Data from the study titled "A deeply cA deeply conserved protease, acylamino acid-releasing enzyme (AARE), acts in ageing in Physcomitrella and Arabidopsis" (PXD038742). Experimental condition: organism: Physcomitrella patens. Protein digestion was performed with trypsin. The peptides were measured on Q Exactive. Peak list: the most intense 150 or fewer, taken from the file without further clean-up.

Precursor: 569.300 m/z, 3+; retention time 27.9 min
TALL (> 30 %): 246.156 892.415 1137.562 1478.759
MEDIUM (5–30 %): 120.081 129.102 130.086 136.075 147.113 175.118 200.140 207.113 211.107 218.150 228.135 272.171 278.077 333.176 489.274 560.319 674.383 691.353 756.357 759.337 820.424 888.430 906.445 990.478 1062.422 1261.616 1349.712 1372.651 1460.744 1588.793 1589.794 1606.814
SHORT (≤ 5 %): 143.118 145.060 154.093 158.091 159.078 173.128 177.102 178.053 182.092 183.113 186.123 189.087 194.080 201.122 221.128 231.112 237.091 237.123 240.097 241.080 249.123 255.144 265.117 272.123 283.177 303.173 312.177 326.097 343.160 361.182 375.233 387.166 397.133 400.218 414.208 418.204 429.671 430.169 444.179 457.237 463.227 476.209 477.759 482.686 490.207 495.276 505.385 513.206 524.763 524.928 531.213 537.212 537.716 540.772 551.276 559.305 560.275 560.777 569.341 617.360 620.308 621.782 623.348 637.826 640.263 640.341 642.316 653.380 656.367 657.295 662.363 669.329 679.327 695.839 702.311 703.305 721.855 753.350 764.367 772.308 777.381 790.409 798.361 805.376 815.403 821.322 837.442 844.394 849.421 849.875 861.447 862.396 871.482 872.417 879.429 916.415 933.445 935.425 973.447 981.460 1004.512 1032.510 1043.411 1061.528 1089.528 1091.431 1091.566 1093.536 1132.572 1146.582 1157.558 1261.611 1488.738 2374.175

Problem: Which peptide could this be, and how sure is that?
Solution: VQEAGRDLYGKGVDAK
Confidence in the match: 0.99

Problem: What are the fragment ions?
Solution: 1478.759 [y14] | 218.150 [y2] | 129.102 [y1-H2O] | 136.075 [immonium Y] | 1589.794 [y15-NH3] | 228.135 [b2] | 1606.814 [y15] | 147.113 [y1] | 1349.712 [y13] | 1460.744 [y14-H2O] | 211.107 [b2-NH3] | 674.383 [y7] | 130.086 [y1-NH3] | 200.140 [a2] | 333.176 [y3] | 756.357 [b7] | 820.424 [y8-NH3] | 1588.793 [y15-H2O] | 1032.510 [b9] | 1488.738 [b14] | 201.122 [y2-NH3] | 1089.528 [b10] | 637.826 [b12(2+)] | 272.123 [GVD internal] | 617.360 [y6] | 524.763 [y10-NH3(2+)] | 837.442 [y8] | 1004.512 [a9] | 656.367 [y7-H2O] | 343.160 [GVDA internal] | 414.208 [EAGR internal] | 400.218 [KGVD internal]

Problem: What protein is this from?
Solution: LysM domain-containing protein (PHYPA_026757, A0A2K1IME1, Physcomitrium patens), residues 234 to 249; it is shared, with other genes numbering 1.

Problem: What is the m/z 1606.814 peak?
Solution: The m/z 1606.814 peak is y15, meaning the last 15 residues (QEAGRDLYGKGVDAK), charge 1+.

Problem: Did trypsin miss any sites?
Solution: 2; cleavage was missed after R6 and K11.